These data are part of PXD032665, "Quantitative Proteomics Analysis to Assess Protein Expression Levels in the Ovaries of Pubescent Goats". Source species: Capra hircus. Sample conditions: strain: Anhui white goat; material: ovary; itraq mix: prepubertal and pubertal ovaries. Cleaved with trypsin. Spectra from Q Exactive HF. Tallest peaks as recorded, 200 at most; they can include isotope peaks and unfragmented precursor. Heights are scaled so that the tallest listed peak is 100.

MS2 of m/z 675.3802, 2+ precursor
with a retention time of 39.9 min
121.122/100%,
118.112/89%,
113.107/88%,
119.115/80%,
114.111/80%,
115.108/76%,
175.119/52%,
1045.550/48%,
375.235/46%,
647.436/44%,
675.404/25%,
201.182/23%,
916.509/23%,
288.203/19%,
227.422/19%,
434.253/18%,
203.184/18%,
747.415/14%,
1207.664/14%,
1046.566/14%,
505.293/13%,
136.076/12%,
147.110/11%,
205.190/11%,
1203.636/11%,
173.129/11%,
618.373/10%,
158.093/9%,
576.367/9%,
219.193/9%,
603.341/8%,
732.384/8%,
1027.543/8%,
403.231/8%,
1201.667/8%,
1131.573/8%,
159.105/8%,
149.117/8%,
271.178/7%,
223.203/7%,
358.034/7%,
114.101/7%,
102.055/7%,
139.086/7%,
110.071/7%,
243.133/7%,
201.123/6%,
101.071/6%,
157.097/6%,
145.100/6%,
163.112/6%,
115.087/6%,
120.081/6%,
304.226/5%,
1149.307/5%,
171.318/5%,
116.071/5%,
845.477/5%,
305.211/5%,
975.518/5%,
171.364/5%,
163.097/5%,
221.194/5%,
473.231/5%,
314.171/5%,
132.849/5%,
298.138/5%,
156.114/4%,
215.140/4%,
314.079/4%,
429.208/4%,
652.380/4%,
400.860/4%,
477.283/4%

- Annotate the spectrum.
    175.12 y1+ +R
  288.20 y2+ +I
  375.24 y3+ +S
  603.34 y5+ +LD
  732.38 y6+ +E
  845.48 y7+ +L
  916.51 y8+ +A
  434.25 b1+ +[+304.2054]-E
  505.29 b2+ +A
  618.37 b3+ +L
  747.42 b4+ +E
  975.52 b6+ +LD
  158.09 y1-NH3+
  271.18 y2-NH3+
  473.23 y4-NH3+
  314.17 internal-ALE
  102.06 E immonium
  305.21 intact tag
  113.11 reporter ion
  114.10 reporter ion
  114.11 reporter ion
  115.11 reporter ion
  118.11 reporter ion
  119.12 reporter ion
  121.12 reporter ion

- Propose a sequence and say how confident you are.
  [+304.2054]-EALELDSIR (99%)

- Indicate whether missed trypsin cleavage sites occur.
  Missed sites: 0.

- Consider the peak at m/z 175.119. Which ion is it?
  That peak, m/z 175.119, is y1+: the last residue (R), charge 1+.